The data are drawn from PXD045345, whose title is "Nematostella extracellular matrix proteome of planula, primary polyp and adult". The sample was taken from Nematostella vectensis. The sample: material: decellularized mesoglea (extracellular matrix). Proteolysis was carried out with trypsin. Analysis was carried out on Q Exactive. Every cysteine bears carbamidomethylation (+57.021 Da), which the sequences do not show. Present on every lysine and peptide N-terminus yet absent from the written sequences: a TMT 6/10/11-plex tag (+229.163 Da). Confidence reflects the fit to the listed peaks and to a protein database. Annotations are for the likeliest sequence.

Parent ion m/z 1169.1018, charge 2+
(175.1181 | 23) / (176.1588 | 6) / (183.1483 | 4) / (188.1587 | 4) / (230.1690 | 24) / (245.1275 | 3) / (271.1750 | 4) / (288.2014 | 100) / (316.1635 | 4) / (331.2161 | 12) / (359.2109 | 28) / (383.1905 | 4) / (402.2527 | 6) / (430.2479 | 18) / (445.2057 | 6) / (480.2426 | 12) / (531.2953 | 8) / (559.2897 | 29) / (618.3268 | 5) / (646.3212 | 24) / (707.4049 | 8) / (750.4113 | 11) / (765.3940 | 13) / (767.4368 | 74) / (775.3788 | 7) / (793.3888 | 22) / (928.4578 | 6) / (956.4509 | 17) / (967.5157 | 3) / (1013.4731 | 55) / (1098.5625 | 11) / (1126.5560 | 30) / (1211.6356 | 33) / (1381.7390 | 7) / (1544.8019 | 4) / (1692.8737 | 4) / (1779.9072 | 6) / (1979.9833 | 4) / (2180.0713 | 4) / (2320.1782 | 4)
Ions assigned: 175.1181 [y1], 230.1690 [intact tag], 245.1275 [PF internal], 271.1750 [y2-NH3], 288.2014 [y2], 316.1635 [PFA internal], 331.2161 [a1], 359.2109 [b1], 383.1905 [PIGD internal], 402.2527 [a2], 430.2479 [b2], 445.2057 [PFAE internal], 480.2426 [PPIGD internal], 531.2953 [a3], 559.2897 [b3], 618.3268 [a4], 646.3212 [b4], 750.4113 [y7-NH3], 765.3940 [a5], 767.4368 [y7], 775.3788 [b5-H2O], 793.3888 [b5], 928.4578 [a6], 956.4509 [b6], 967.5157 [y9], 1013.4731 [b7], 1098.5625 [a8], 1126.5560 [b8], 1211.6356 [y11], 1381.7390 [y13], 1544.8019 [y14]
Best match: EAESFYGIPFAEPPIGDLR
Confidence: firm, 99%
Modifications: only the fixed ones | Chemical formula: C106[13C]4H162N23[15N]O32 | Error: -0.0 ppm | Explained intensity: 93% | Bonds covered: 12 of 18 | Residues whose order the peaks leave open: P9-F10, A11-E12, P13-D17